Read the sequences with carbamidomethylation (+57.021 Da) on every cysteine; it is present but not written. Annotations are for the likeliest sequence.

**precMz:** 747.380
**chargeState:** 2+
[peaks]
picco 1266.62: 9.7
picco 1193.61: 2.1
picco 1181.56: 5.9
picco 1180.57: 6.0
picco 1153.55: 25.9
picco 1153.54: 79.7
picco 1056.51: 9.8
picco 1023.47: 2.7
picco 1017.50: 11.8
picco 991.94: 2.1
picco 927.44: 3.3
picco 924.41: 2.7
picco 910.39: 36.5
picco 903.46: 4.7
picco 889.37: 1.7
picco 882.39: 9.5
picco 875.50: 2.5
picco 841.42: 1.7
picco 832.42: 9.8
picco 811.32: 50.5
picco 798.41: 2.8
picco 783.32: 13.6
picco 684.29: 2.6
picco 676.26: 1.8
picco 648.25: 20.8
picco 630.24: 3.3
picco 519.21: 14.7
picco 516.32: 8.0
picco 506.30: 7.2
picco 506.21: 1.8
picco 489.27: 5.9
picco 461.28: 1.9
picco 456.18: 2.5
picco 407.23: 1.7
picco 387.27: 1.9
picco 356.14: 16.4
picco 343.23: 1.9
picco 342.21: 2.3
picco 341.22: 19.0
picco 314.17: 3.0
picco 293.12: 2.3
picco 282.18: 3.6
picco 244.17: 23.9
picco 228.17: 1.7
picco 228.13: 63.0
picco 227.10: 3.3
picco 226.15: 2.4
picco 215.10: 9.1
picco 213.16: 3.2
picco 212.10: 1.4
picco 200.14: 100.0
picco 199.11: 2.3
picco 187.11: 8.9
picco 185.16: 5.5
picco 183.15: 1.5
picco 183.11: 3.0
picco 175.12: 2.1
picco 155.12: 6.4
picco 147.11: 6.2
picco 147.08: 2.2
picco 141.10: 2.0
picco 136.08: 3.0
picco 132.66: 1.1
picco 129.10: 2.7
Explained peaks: 147.11 (y1 +K) | 244.17 (y2 +P) | 343.23 (y3 +V) | 506.30 (y4 +Y) | 798.41 (y6 +YE) | 927.44 (y7 +E) | 1056.51 (y8 +E) | 1153.54 (y9 +P) | 1266.62 (y10 +L) | 228.13 (b2 +NI) | 341.22 (b3 +L) | 129.10 (y1-H2O) | 226.15 (y2-H2O) | 489.27 (y4-NH3) | 841.42 (b7-H2O) | 200.14 (a2) | 199.11 (int. PE-CO) | 227.10 (int. PE) | 356.14 (int. PEE) | 456.18 (int. YEY) | 519.21 (int. PEEY) | 648.25 (int. PEEYE) | 811.32 (int. PEEYEY) | 136.08 (immonium Y)
First choice: NILPEEYEYVPK
ID confidence: 99%
PTMs: none | Molecular formula: C70H104N14O22 | Theoretical neutral mass: 1492.7450 Da | Intensity explained: 67% | Cleavages seen: 9 of 11 | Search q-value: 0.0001 | Order taken from the database: N1-I2, Y7-E8

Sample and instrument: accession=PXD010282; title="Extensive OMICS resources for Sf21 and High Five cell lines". The study covers Spodoptera frugiperda and Trichoplusia ni. The sample: strain: High Five; material: cells; extract: tryptic peptides, high pH reversed-phase prefractionated; method: MaxQuant Andromeda peak list, HCD FTMS. Digestion protease: trypsin. Multiply charged fragments may be listed at their singly charged m/z, since the data were charge-deconvoluted.